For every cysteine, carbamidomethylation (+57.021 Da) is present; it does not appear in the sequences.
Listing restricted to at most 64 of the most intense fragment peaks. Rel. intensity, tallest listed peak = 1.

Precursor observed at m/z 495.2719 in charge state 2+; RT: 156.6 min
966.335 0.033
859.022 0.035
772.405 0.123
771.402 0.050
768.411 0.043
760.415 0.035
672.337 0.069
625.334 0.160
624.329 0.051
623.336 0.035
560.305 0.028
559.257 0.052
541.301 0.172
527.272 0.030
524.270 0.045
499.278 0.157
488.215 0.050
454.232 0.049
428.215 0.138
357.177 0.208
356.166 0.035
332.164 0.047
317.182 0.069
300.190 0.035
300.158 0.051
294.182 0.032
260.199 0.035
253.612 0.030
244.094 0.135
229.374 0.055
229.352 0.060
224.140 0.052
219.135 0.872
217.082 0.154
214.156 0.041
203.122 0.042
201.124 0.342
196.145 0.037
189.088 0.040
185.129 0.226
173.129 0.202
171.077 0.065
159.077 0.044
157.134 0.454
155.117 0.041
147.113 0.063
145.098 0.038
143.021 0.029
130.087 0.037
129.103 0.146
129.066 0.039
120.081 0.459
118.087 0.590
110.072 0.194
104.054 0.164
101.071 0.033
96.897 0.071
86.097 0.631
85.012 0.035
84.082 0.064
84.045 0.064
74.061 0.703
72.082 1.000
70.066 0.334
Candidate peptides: {"ALDQIMVTV": "99%"}
Precursor error: +3.0 ppm
Intensity explained: 64%
Protein: Iodotyrosine deiodinase 1 (Iyd, Q9DCX8)
Protein positions: 277-285
Organism: Mus musculus
Fragment assignments:
966.335 0.033 (none)
859.022 0.035 (none)
772.405 0.123 (none)
771.402 0.050 (b7)
768.411 0.043 (none)
760.415 0.035 (none)
672.337 0.069 (b6)
625.334 0.160 (none)
624.329 0.051 (none)
623.336 0.035 (none)
560.305 0.028 (none)
559.257 0.052 (none)
541.301 0.172 (b5)
527.272 0.030 (none)
524.270 0.045 (b5-NH3)
499.278 0.157 (none)
488.215 0.050 (int(DQIM))
454.232 0.049 (none)
428.215 0.138 (b4)
357.177 0.208 (int(LDQ))
356.166 0.035 (none)
332.164 0.047 (int(MVT))
317.182 0.069 (none)
300.190 0.035 (y3-H2O)
300.158 0.051 (b3)
294.182 0.032 (none)
260.199 0.035 (none)
253.612 0.030 (none)
244.094 0.135 (int(DQ))
229.374 0.055 (none)
229.352 0.060 (none)
224.140 0.052 (none)
219.135 0.872 (y2)
217.082 0.154 (none)
214.156 0.041 (none)
203.122 0.042 (none)
201.124 0.342 (y2-H2O)
196.145 0.037 (none)
189.088 0.040 (none)
185.129 0.226 (b2)
173.129 0.202 (none)
171.077 0.065 (none)
159.077 0.044 (none)
157.134 0.454 (a2)
155.117 0.041 (none)
147.113 0.063 (none)
145.098 0.038 (none)
143.021 0.029 (none)
130.087 0.037 (none)
129.103 0.146 (none)
129.066 0.039 (none)
120.081 0.459 (none)
118.087 0.590 (y1)
110.072 0.194 (none)
104.054 0.164 (M immonium)
101.071 0.033 (Q immonium)
96.897 0.071 (none)
86.097 0.631 (L/I immonium)
85.012 0.035 (none)
84.082 0.064 (none)
84.045 0.064 (Q-NH3 immonium)
74.061 0.703 (T immonium)
72.082 1.000 (V immonium)
70.066 0.334 (none)

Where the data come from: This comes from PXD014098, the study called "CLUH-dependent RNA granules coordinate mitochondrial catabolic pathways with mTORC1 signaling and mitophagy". Biological source: Mus musculus. Sample conditions: material: primary hepatocytes; genotype: liver-specific Cluh knockout. The sample was digested using trypsin. The spectra come from Q Exactive, and fragmentation was by HCD.